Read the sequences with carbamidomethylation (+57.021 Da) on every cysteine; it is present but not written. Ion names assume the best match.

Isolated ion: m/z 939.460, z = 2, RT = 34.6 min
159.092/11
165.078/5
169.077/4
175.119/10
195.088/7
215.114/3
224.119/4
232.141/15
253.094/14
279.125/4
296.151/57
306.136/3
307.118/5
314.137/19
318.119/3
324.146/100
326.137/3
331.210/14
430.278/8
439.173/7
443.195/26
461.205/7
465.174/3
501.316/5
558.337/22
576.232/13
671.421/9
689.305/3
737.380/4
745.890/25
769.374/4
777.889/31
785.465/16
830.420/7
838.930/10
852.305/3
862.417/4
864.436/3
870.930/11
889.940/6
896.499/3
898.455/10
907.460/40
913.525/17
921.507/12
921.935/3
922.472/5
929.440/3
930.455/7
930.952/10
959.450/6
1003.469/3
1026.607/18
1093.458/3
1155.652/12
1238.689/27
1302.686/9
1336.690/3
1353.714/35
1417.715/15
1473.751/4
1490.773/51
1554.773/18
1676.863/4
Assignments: 159.092: Imm-W | 175.119: y1+ | 215.114: y2-NH3+ | 232.141: y2+ | 253.094: HD internal | 296.151: a2+ | 306.136: b2-H2O+ | 324.146: b2+ | 331.210: y3+ | 430.278: y4+ | 439.173: WHD internal | 443.195: b3-H2O+ | 461.205: b3+ | 501.316: y5+ | 558.337: y6+ | 576.232: b4+ | 671.421: y7+ | 689.305: b11++ | 745.890: y14-CH4SO++ | 769.374: y14-NH3++ | 777.889: y14++ | 785.465: y8+ | 838.930: y15-CH4SO++ | 852.305: b6+ | 862.417: y15-NH3++ | 870.930: y15++ | 896.499: y9-NH3+ | 907.460: prec-CH4SO++ | 913.525: y9+ | 930.455: prec-H2O++ | 930.952: prec-NH3++ | 1026.607: y10+ | 1093.458: b8+ | 1155.652: y11+ | 1238.689: y12-CH4SO+ | 1302.686: y12+ | 1353.714: y13-CH4SO+ | 1417.715: y13+ | 1490.773: y14-CH4SO+ | 1554.773: y14+ | 1676.863: y15-CH4SO+
Best hit: HWHDM(ox)ELQNLGAVVGR, near certain
Mods: oxidation on M5
Molecular formula: C81H124N26O24S
Calculated mass: 1876.9003 Da
Protein: Phakinin (BFSP2, Q13515)
Organism: Homo sapiens
Neutral mass: 1876.905 Da
Order not fixed by the main ion series: none

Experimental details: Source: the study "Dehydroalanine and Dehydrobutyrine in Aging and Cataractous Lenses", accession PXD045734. This one is from Homo sapiens. Digestion: trypsin. Fragmentation was carried out by HCD, with Q Exactive as the instrument.